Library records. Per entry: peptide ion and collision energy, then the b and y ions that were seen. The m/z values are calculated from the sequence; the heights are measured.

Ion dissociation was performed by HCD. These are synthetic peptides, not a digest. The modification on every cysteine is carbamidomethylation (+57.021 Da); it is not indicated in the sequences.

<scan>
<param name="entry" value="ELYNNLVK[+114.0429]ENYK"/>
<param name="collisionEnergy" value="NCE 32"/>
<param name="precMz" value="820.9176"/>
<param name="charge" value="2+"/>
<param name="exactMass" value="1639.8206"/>
<mz_values>147.113 243.134 310.176 406.197 424.219 447.738 504.280 520.240 553.262 561.301 618.323 634.283 699.854 747.367 756.396 795.400 846.436 894.468 1007.552 1088.573 1121.595 1217.616 1235.638 1398.701</mz_values>
<intensity_values>1200 4299 1800 500 3000 100 200 400 4799 300 400 700 500 700 200 9999 500 8900 3999 200 3601 200 3701 1700</intensity_values>
<assignment>"y1" "b2" "y2" "b3" "y3" "y6^2+" "y7^2+" "b4" "y4" "y8^2+" "y9^2+" "b5" "y10^2+" "b6" "y11^2+" "y5" "b7" "y6" "y7" "b8" "y8" "b9" "y9" "y10"</assignment>
</scan>

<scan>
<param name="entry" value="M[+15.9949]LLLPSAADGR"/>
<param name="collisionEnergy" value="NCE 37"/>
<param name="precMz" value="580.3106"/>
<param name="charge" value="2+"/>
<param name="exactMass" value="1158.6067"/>
<mz_values>175.119 232.140 261.127 337.167 347.167 374.211 418.204 489.242 576.274 673.326 786.410 899.495 1012.579</mz_values>
<intensity_values>400 4699 5898 400 300 6899 200 300 600 9999 2800 2099 200</intensity_values>
<assignment>"y1" "y2" "b2" "y7^2+" "y3" "b3" "y4" "y5" "y6" "y7" "y8" "y9" "y10"</assignment>
</scan>

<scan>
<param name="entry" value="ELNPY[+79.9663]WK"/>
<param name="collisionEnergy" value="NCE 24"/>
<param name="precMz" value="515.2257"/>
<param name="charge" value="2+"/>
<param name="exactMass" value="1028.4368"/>
<mz_values>147.113 243.134 333.192 337.141 357.177 394.162 450.704 576.222 673.275 787.317</mz_values>
<intensity_values>300 1200 400 1800 500 2199 100 500 9999 3401</intensity_values>
<assignment>"y1" "b2" "y2" "y4^2+" "b3" "y5^2+" "y6^2+" "y3" "y4" "y5"</assignment>
</scan>

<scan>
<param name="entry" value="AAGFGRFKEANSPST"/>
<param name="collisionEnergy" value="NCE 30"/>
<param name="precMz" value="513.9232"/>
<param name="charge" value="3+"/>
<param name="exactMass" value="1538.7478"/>
<mz_values>120.066 143.081 200.103 207.098 304.150 347.171 391.182 482.754 518.272 560.294 575.294 597.299 618.810 667.336 670.833 699.344 707.362 710.852 734.863 835.457 964.500 1035.537 1149.580 1236.612</mz_values>
<intensity_values>9999 9301 2199 1100 4799 400 700 500 400 500 1300 700 4399 900 500 5600 300 1800 1600 200 200 100 100 200</intensity_values>
<assignment>"y1" "b2" "b3" "y2" "y3" "b4" "y4" "b9^2+" "b10^2+" "b6" "b11^2+" "y11^2+" "b12^2+" "b13^2+" "y12^2+" "y13^2+" "b7" "b14^2+" "y14^2+" "b8" "b9" "b10" "b11" "b12"</assignment>
</scan>

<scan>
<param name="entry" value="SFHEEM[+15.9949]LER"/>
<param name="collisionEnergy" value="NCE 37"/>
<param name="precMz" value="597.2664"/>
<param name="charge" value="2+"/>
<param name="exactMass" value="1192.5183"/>
<mz_values>175.119 235.108 304.162 372.167 417.246 480.216 501.209 553.750 564.281 693.324 777.287 822.366 959.425</mz_values>
<intensity_values>9711 857 1428 7143 1714 9999 2285 571 1428 4284 571 7426 2285</intensity_values>
<assignment>"y1" "b2" "y2" "b3" "y3" "y7^2+" "b4" "y8^2+" "y4" "y5" "b6" "y6" "y7"</assignment>
</scan>

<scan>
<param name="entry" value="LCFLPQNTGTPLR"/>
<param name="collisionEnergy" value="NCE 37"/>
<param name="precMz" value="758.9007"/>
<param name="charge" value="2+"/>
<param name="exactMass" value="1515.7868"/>
<mz_values>175.119 274.122 385.256 421.190 486.303 492.267 543.325 644.373 758.416 886.474 983.527 1096.611 1243.679</mz_values>
<intensity_values>700 6401 1000 2400 200 500 600 500 1000 600 9999 1100 1400</intensity_values>
<assignment>"y1" "b2" "y3" "b3" "y4" "y9^2+" "y5" "y6" "y7" "y8" "y9" "y10" "y11"</assignment>
</scan>

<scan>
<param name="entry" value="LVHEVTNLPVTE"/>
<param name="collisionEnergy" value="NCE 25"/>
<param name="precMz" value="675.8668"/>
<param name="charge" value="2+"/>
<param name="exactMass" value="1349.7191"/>
<mz_values>148.060 249.108 348.177 350.219 397.214 445.229 453.756 479.261 502.282 551.816 558.313 578.330 602.340 679.377 793.420 906.504 1003.557 1102.625</mz_values>
<intensity_values>1100 9999 200 300 100 7402 1400 500 2199 700 400 800 1200 400 1000 6401 200 1899</intensity_values>
<assignment>"y1" "y2" "y3" "b3" "b7^2+" "y4" "b8^2+" "b4" "b9^2+" "b10^2+" "y5" "b5" "b11^2+" "b6" "b7" "b8" "b9" "b10"</assignment>
</scan>

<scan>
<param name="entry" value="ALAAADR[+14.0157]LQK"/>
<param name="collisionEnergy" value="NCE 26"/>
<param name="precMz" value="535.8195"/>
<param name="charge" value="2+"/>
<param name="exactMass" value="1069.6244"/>
<mz_values>147.113 185.128 256.166 275.171 327.203 372.722 388.255 398.240 408.240 443.759 462.767 500.301 513.267 558.372 673.399 683.383 744.436 796.468 815.473 886.510 924.526</mz_values>
<intensity_values>1400 5698 3601 400 1100 200 300 400 2300 9999 300 2700 500 1500 1600 300 3401 1000 3798 7001 1700</intensity_values>
<assignment>"y1" "b2" "b3" "y2" "b4" "y6^2+" "y3" "b5" "y7^2+" "y8^2+" "b9^2+" "y9^2+" "b6" "y4" "y5" "b7" "y6" "b8" "y7" "y8" "b9"</assignment>
</scan>

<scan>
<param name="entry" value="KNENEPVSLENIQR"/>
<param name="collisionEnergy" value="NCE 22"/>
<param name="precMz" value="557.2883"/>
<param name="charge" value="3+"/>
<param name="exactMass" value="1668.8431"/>
<mz_values>175.119 265.656 303.178 308.140 330.177 356.667 372.188 386.719 406.201 416.262 430.235 449.717 486.231 506.259 528.296 530.305 570.780 615.273 627.802 659.347 684.344 712.326 748.373 772.431 811.394 859.463 898.427 958.532 1011.511 1055.584 1140.553 1254.596</mz_values>
<intensity_values>1600 300 2300 800 800 6699 100 1999 1899 1500 3401 2500 400 600 2500 6498 1200 9599 800 8998 800 1300 300 2800 5400 9999 3000 500 900 100 300 200</intensity_values>
<assignment>"y1" "y4^2+" "y2" "b5^2+" "y5^2+" "b6^2+" "b3" "y6^2+" "b7^2+" "y3" "y7^2+" "b8^2+" "b4" "b9^2+" "y9^2+" "y4" "b10^2+" "b5" "b11^2+" "y5" "b12^2+" "b6" "b13^2+" "y6" "b7" "y7" "b8" "y8" "b9" "y9" "b10" "b11"</assignment>
</scan>

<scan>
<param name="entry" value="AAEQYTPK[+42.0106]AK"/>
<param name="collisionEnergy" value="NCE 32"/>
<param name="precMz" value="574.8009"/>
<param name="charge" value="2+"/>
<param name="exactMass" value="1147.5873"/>
<mz_values>143.081 147.113 218.150 272.124 293.682 388.255 400.183 439.243 485.308 503.764 563.246 586.356 664.294 749.419 877.478 1006.520</mz_values>
<intensity_values>2900 400 500 1100 200 600 500 200 9999 100 200 4499 100 5600 1999 1100</intensity_values>
<assignment>"b2" "y1" "y2" "b3" "y5^2+" "y3" "b4" "y7^2+" "y4" "y8^2+" "b5" "y5" "b6" "y6" "y7" "y8"</assignment>
</scan>

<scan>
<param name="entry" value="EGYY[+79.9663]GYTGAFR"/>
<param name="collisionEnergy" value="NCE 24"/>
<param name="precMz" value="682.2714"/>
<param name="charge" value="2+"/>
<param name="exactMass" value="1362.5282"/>
<mz_values>175.119 187.071 322.187 350.135 393.224 450.246 507.708 551.294 589.239 593.164 617.750 650.186 714.357 771.378 813.249 1014.408 1177.471 1234.493</mz_values>
<intensity_values>1300 500 3100 600 1200 7699 1000 8798 9999 700 1600 300 3100 9799 300 5898 400 200</intensity_values>
<assignment>"y1" "b2" "y2" "b3" "y3" "y4" "y8^2+" "y5" "y9^2+" "b4" "y10^2+" "b5" "y6" "y7" "b6" "y8" "y9" "y10"</assignment>
</scan>